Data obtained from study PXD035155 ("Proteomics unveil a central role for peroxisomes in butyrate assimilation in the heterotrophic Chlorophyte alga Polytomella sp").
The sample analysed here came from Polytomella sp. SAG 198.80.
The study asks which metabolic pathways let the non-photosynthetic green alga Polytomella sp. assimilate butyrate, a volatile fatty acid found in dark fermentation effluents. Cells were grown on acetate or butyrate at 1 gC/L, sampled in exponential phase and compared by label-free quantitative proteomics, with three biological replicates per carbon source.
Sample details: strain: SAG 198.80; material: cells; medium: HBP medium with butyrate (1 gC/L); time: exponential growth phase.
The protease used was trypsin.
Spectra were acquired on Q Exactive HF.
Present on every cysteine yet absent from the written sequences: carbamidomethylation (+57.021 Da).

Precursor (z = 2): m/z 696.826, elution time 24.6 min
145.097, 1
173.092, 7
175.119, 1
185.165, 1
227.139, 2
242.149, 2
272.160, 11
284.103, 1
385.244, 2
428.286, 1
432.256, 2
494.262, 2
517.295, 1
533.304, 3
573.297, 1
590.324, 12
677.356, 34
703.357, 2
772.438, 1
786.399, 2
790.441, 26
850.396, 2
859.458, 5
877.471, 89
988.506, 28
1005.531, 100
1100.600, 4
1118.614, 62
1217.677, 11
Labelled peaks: [(517.295, "y5"), (703.357, "y7"), (850.396, "y8"), (786.399, "y8-CH4SO"), (284.103, "b2-NH3")]
Assignment: WNEIM[Oxidation]ADIEAGK [0.90]
Modifications: oxidation on M5
Formula: C60H93N15O21S
Explained intensity: 2%
Cleavages seen: 3 of 11
Neutral mass: 1391.637 Da
Probable second peptide in the scan: TAVIQSLSGTGSLR, charge 2, m/z 695.39; its peaks: b2 173.092, y1 175.119, b3 272.160, b4 385.244, y4 432.256, y5 533.304, y6 590.324, y7 677.356, y8 790.441, y9 877.471, y10 1005.531, y11 1118.614, y12 1217.677